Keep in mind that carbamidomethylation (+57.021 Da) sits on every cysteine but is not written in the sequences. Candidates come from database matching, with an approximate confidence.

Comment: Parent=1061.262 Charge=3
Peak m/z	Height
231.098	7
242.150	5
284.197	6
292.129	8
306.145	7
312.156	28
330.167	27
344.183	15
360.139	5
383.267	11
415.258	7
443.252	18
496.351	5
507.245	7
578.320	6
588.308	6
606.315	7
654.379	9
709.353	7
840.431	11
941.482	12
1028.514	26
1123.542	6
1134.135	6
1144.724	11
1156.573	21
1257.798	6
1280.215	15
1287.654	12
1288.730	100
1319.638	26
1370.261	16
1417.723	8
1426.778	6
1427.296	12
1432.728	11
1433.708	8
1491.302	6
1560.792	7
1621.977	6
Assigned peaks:
- 654.379: y5
- 840.431: y7 +GE
- 941.482: y8 +T
- 1028.514: y9 +S
- 1156.573: y10 +Q
- 1319.638: y11 +Y
- 1432.728: y12 +I
- 1560.792: y13 +Q
- 1288.730: y22^2
- 1370.261: y23^2 +Y
- 1426.778: y24^2 +L
- 1491.302: y25^2 +E
- 330.167: b3 +VTE
- 443.252: b4 +L
- 606.315: b5 +Y
- 1621.977: b14
- 1280.215: y22-NH3^2
- 312.156: b3-H2O
- 588.308: b5-H2O
- 415.258: a4
- 578.320: a5
- 231.098: int TE
- 242.150: int IQ
- 292.129: int YQ
- 344.183: int TEL
- 507.245: int TELY
Possible identities: {"VTELYPNVLRPLLIQIYQSTGETHQIR": "90%"}
PTMs: none | Elemental formula: C144H233N39O42 | Calculated mass: 3180.7295 Da | Explained intensity: 79% | Backbone bonds with an ion: 12 of 26 | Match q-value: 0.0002 | Neutral mass: 3180.764 Da | Order not fixed by the main ion series: V1-T2, P6-I14, G21-E22, T23-R27

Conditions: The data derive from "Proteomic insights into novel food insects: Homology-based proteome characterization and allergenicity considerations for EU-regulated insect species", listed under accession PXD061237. Conditions of this sample: material: dried whole insect powder. Protease: trypsin. MS instrument: Q Exactive HF.